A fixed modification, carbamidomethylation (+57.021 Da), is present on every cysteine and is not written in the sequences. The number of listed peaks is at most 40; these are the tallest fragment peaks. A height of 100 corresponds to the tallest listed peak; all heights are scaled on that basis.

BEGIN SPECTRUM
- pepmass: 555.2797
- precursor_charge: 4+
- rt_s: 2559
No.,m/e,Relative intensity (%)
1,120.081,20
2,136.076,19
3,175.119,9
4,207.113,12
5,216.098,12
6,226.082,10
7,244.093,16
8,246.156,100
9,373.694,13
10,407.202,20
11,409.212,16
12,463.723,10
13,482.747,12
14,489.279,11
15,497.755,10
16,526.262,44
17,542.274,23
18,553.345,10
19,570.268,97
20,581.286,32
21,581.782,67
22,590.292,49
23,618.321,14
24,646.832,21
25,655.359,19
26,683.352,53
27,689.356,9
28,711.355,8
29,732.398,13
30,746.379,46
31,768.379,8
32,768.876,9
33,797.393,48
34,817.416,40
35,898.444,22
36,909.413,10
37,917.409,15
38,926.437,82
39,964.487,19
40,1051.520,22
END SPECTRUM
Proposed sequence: RSYYLNEIQSFAGAEKDAR, high
PTMs: none | Theoretical neutral mass: 2217.0814 Da | Matched intensity: 94% | Protein: Speriolin-like protein (SPATC1L, Q9H0A9) | Position in protein: 176-194 | Taxon: Homo sapiens | Order not fixed by the main ion series: R1-Y3, K16-D17
Peak assignments: {"120.08": "imm. F", "136.08": "imm. Y", "175.12": "y1", "216.10": "int QS", "226.08": "int NE-H2O", "244.09": "int NE", "246.16": "y2", "373.69": "y7 2+", "407.20": "b3", "409.21": "y8 2+", "463.72": "b7 2+", "482.75": "y9 2+", "489.28": "y4", "526.26": "y10 2+", "542.27": "a4", "570.27": "b4", "581.29": "y11-H2O 2+", "581.78": "y11-NH3 2+", "590.29": "y11 2+", "618.32": "y5", "646.83": "y12 2+", "655.36": "a5", "683.35": "b5", "689.36": "y6", "711.36": "y13 2+", "746.38": "y7", "768.38": "y14 2+", "768.88": "y14 2+ isotope", "797.39": "b6", "817.42": "y8", "898.44": "a7", "909.41": "b7-NH3", "926.44": "b7", "964.49": "y9", "1051.52": "y10"}

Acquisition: Source organism: Homo sapiens. Proteins were proteolysed with trypsin. Precursor fragmentation: HCD.